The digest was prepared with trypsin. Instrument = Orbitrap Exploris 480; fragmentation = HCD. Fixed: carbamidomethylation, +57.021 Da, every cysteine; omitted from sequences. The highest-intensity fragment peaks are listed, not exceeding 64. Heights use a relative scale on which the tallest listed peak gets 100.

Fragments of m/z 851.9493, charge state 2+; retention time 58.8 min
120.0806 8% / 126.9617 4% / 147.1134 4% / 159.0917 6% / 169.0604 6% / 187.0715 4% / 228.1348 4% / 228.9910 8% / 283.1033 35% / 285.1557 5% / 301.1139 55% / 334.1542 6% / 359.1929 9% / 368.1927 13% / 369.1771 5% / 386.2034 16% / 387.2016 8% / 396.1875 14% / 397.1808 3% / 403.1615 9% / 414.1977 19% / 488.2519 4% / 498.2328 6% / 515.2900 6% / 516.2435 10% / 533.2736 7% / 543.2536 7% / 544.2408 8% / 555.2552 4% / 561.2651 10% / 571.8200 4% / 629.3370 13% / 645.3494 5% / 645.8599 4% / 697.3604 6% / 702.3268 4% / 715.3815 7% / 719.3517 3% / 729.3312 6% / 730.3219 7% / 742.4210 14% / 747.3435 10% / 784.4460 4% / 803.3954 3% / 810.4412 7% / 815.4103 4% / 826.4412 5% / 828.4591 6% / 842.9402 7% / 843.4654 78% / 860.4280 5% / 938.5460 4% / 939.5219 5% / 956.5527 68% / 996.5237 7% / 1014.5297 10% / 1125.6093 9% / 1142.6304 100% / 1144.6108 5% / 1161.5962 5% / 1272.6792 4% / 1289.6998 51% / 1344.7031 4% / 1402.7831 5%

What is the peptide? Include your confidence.
EGNLFWITLNRPDK
Certainty: 0.99

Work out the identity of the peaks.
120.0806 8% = imm F / 126.9617 4% = unassigned / 147.1134 4% = y1 / 159.0917 6% = imm W / 169.0604 6% = b2-H2O / 187.0715 4% = b2 / 228.1348 4% = int. NL / 228.9910 8% = unassigned / 283.1033 35% = b3-H2O / 285.1557 5% = int. GNL / 301.1139 55% = b3 / 334.1542 6% = int. FW / 359.1929 9% = y3 / 368.1927 13% = unassigned / 369.1771 5% = unassigned / 386.2034 16% = a4 / 387.2016 8% = unassigned / 396.1875 14% = b4-H2O / 397.1808 3% = unassigned / 403.1615 9% = unassigned / 414.1977 19% = b4 / 488.2519 4% = unassigned / 498.2328 6% = unassigned / 515.2900 6% = y4 / 516.2435 10% = unassigned / 533.2736 7% = a5 / 543.2536 7% = b5-H2O / 544.2408 8% = b5-NH3 / 555.2552 4% = unassigned / 561.2651 10% = b5 / 571.8200 4% = y9^2+ / 629.3370 13% = y5 / 645.3494 5% = y10^2+ / 645.8599 4% = unassigned / 697.3604 6% = unassigned / 702.3268 4% = unassigned / 715.3815 7% = unassigned / 719.3517 3% = a6 / 729.3312 6% = b6-H2O / 730.3219 7% = b6-NH3 / 742.4210 14% = y6 / 747.3435 10% = b6 / 784.4460 4% = unassigned / 803.3954 3% = unassigned / 810.4412 7% = unassigned / 815.4103 4% = unassigned / 826.4412 5% = y7-NH3 / 828.4591 6% = unassigned / 842.9402 7% = p-H2O^2+ / 843.4654 78% = y7 / 860.4280 5% = b7 / 938.5460 4% = y8-H2O / 939.5219 5% = y8-NH3 / 956.5527 68% = y8 / 996.5237 7% = unassigned / 1014.5297 10% = unassigned / 1125.6093 9% = y9-NH3 / 1142.6304 100% = y9 / 1144.6108 5% = unassigned / 1161.5962 5% = unassigned / 1272.6792 4% = y10-NH3 / 1289.6998 51% = y10 / 1344.7031 4% = b11 / 1402.7831 5% = y11